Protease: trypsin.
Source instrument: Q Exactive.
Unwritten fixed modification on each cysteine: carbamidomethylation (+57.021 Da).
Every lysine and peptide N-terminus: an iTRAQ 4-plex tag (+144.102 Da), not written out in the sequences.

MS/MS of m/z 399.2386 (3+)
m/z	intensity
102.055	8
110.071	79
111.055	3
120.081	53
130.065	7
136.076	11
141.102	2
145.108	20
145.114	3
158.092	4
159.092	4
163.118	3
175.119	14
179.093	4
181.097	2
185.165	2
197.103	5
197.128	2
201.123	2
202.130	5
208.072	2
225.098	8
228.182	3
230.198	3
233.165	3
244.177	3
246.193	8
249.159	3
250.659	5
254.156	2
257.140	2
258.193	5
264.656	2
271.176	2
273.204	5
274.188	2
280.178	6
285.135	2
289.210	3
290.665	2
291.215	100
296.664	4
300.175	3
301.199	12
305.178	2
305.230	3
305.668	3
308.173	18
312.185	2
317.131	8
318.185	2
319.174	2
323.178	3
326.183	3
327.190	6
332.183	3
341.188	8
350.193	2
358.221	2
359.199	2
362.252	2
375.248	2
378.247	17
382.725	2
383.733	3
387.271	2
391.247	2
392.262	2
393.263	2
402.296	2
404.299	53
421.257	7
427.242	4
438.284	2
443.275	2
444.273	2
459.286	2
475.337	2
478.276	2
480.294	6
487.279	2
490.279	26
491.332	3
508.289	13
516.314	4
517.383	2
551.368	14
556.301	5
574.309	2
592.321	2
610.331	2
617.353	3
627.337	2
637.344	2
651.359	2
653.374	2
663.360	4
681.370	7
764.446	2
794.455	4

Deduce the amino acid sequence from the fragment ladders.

The precursor is at m/z 399.2386, its charge is 3+, and its neutral mass is 1194.694 Da.

The y-ion series, read from the C-terminus, with a start of 19.018 (water plus a proton):
y1 291.215: +272.197 = K(+144.10)
y2 404.299: +113.084 = L/I
y3 551.368: +147.069 = F
What remains between the final y ion and the whole peptide (MH+)? 644.33 = an unread stretch

b series, read from the N-terminus, beginning at a proton (1.007):
b1 308.173: +307.166 = Y with the terminal +144.10
b2 421.257: +113.084 = L/I
b3 508.289: +87.032 = S

Joining the ladders at b 508.289 and y 551.368: 137.05 = H

This spectrum was matched to YLSHFLK, which has a computed mass of 1194.700 Da. Caveat: nothing in these steps tells L from I.

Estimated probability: 0.99
What each peak is: 291.215 y1 +K, 404.299 y2 +L, 551.368 y3 +F, 308.173 b1 +Y, 421.257 b2 +L, 508.289 b3 +S, 323.178 b4²⁺ +H, 273.204 y1-H2O, 274.188 y1-NH3, 387.271 y2-NH3, 490.279 b3-H2O, 627.337 b4-H2O, 280.178 a1, 393.263 a2, 480.294 a3, 197.103 int(SH-CO), 201.123 int(LS), 225.098 int(SH), 257.140 int(HF-CO), 285.135 int(HF), 110.071 imm. H, 120.081 imm. F, 136.076 imm. Y, 145.108 cleaved tag